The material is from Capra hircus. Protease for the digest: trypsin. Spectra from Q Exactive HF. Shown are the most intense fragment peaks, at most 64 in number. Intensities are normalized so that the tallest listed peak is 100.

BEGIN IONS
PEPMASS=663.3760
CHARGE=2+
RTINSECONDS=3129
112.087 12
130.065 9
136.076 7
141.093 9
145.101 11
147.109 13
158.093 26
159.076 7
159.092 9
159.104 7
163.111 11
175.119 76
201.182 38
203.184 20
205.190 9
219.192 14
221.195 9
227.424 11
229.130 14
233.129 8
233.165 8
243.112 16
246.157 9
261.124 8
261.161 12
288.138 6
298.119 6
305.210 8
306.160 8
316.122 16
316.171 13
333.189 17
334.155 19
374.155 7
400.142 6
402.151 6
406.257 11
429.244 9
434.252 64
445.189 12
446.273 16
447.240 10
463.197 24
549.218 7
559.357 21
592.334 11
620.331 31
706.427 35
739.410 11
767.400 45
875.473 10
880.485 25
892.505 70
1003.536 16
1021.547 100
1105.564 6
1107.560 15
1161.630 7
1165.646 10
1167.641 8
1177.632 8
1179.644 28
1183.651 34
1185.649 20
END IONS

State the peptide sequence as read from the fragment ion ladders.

Precursor m/z = 663.3760, charge = 2+, neutral mass = 1324.737 Da.

y series (read from the C-terminus; start 19.018, water plus a proton):
y1 175.119: +156.101 = R
y2 246.157: +71.038 = A
y3 333.189: +87.032 = S
y4 446.273: +113.084 = L/I
y5 559.357: +113.084 = L/I
y6 706.427: +147.070 = F
y7 892.505: +186.078 = W
Going from the last y ion to the whole peptide (MH+): 433.24 = E with the terminal +304.21

b series, N-terminal end first, starting from the mass of a proton (1.007):
b1 434.252: +433.245 = E with the terminal +304.21
b2 620.331: +186.079 = W
b3 767.400: +147.069 = F
b4 880.485: +113.085 = L/I

It matches [iTRAQ8plex]-EWFLLSAR, which is 1324.745 Da by calculation. The ladders do not distinguish L from I.

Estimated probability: 0.99
Assignments: 175.119 -> y1, 892.505 -> y7, 434.252 -> b1, 767.400 -> b3, 706.427 -> y6, 620.331 -> b2, 158.093 -> y1-NH3, 880.485 -> b4, 559.357 -> y5, 334.155 -> int(WF), 333.189 -> y3, 446.273 -> y4, 229.130 -> y2-NH3, 261.161 -> int(FL), 112.087 -> Imm-R-NH3, 406.257 -> a1, 592.334 -> a2, 739.410 -> a3, 875.473 -> y7-NH3, 447.240 -> int(WFL), 159.092 -> Imm-W, 429.244 -> y4-NH3, 246.157 -> y2, 306.160 -> int(WF-CO), 233.165 -> int(FL-CO), 159.076 -> int(SA)